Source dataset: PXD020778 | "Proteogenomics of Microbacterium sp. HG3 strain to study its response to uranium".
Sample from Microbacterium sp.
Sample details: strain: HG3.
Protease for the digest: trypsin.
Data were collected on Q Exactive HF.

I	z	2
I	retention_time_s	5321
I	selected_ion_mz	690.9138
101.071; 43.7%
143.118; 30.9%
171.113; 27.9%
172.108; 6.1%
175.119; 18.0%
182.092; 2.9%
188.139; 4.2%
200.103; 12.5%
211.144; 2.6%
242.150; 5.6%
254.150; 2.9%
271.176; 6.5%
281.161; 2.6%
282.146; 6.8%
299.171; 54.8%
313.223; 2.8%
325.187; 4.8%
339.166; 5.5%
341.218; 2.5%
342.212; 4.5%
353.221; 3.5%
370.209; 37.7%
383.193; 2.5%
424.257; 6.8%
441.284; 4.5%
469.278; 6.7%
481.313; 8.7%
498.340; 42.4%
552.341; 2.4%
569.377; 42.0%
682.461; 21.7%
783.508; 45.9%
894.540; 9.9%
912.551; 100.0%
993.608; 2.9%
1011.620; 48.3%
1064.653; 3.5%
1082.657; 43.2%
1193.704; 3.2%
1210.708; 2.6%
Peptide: GLQAVETLAPLLR (prob. 99%)
Elemental formula: C62H109N17O18
Calculated mass: 1379.8136 Da
Error: -0.4 ppm
Matched intensity: 94%
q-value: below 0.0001
Precursor neutral mass: 1379.813 Da
Residues whose order the peaks leave open: G1-L2, P10-L12
Peak assignments: 101.07 is immonium Q; 143.12 is a2; 171.11 is b2; 172.11 is internal QA-CO; 175.12 is y1; 200.10 is internal QA; 211.14 is internal PL; 242.15 is internal LQ; 271.18 is a3; 281.16 is b3-H2O; 282.15 is b3-NH3; 299.17 is b3; 342.21 is a4; 370.21 is b4; 441.28 is a5; 469.28 is b5; 481.31 is y4-NH3; 498.34 is y4; 569.38 is y5; 682.46 is y6; 783.51 is y7; 894.54 is y8-H2O; 912.55 is y8; 993.61 is y9-H2O; 1011.62 is y9; 1064.65 is y10-H2O; 1082.66 is y10; 1210.71 is y11